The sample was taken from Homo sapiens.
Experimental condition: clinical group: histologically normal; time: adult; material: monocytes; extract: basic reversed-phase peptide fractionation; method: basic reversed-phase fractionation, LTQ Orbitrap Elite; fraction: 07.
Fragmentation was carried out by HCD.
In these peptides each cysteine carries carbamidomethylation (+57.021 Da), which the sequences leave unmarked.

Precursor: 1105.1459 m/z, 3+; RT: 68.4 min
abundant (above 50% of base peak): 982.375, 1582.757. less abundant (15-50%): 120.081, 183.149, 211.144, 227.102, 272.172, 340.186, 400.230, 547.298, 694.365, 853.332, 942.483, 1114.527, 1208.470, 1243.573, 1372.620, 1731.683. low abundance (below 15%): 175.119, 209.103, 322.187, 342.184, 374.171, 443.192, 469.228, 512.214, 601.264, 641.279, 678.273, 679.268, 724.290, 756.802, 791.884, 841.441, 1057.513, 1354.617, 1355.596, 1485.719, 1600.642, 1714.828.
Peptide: AHLGDDDEEPEFSSAMPLEEGDTFFFQPR
Estimated confidence: very strong
Close rivals: none found
Elemental formula: C146H205N35O52S
Monoisotopic mass: 3312.4194 Da
Mass error: -1.1 ppm
Intensity explained: 93%
Source protein: Splicing factor 3B subunit 3 (SF3B3, Q15393)
Species: Homo sapiens
Order not shown by the fragments: A1-H2, G4-D7, P10-E11, S13-A15, P17-L18
Fragment ions: 1582.757 is y13 | 982.375 is b9 | 1372.620 is y11 | 183.149 is internal PL-28 | 942.483 is y7 | 1208.470 is b11 | 227.102 is internal EP | 120.081 is imm. F | 1114.527 is y9 | 272.172 is y2 | 1243.573 is y10 | 1731.683 is b16 | 400.230 is y3 | 694.365 is y5 | 211.144 is internal PL | 340.186 is internal PLE | 547.298 is y4 | 853.332 is b8 | 1600.642 is b15 | 209.103 is b2 | 469.228 is internal PLEE | 1057.513 is y8 | 724.290 is b7 | 791.884 is y13^2 | 841.441 is y6 | 322.187 is b3 | 641.279 is internal PLEEGD | 1354.617 is y11-18 | 678.273 is b12^2 | 342.184 is internal MPL | 1355.596 is y11-17 | 374.171 is internal PEF | 175.119 is y1